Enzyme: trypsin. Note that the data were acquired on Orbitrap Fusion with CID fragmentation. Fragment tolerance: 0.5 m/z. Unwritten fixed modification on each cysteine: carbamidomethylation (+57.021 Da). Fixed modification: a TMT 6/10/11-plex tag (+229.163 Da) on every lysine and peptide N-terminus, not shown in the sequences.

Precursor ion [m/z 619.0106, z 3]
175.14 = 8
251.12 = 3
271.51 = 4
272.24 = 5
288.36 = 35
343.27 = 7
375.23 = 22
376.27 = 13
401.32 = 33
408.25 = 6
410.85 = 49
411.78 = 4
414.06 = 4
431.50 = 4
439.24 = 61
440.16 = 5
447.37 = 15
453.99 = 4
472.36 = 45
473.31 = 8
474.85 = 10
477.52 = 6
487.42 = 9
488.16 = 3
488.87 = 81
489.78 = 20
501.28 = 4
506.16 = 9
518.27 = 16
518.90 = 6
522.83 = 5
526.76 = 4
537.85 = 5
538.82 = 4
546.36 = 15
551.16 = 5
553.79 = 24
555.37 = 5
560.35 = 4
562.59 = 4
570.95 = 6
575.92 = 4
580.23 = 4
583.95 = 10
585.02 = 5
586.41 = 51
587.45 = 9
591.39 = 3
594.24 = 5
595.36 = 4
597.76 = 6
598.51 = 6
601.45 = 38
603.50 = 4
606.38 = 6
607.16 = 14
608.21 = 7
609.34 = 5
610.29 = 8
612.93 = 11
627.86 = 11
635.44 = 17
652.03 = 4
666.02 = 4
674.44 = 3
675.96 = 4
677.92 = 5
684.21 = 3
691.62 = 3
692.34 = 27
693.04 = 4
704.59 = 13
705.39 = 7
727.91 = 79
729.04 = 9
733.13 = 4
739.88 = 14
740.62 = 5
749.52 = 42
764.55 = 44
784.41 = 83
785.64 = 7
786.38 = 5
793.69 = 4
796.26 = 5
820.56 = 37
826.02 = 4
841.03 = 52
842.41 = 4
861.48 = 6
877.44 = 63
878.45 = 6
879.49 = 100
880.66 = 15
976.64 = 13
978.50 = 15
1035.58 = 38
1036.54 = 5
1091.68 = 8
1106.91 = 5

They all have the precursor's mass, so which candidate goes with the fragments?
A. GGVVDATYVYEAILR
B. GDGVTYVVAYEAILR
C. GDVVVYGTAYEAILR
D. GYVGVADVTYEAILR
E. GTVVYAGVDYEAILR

GTVVYAGVDYEAILR (E).

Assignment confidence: confident, 99%
Ions assigned:
- y1, 175.14
- y2, 288.36
- b5^2, 375.23
- y3, 401.32
- b7^2, 439.24
- y4, 472.36
- y4 13C, 473.31
- b3, 487.42
- b8^2, 488.87
- y9^2, 518.27
- b9^2, 546.36
- y10^2, 553.79
- b4, 586.41
- b4 13C, 587.45
- y5, 601.45
- b10^2, 627.86
- y11^2, 635.44
- b11^2, 692.34
- b12^2, 727.91
- b5, 749.52
- y6, 764.55
- b13^2, 784.41
- b6, 820.56
- b14^2, 841.03
- b7, 877.44
- b7 13C, 878.45
- y7, 879.49
- y7 13C, 880.66
- b8, 976.64
- y8, 978.50
- y9, 1035.58
- y9 13C, 1036.54
- b9, 1091.68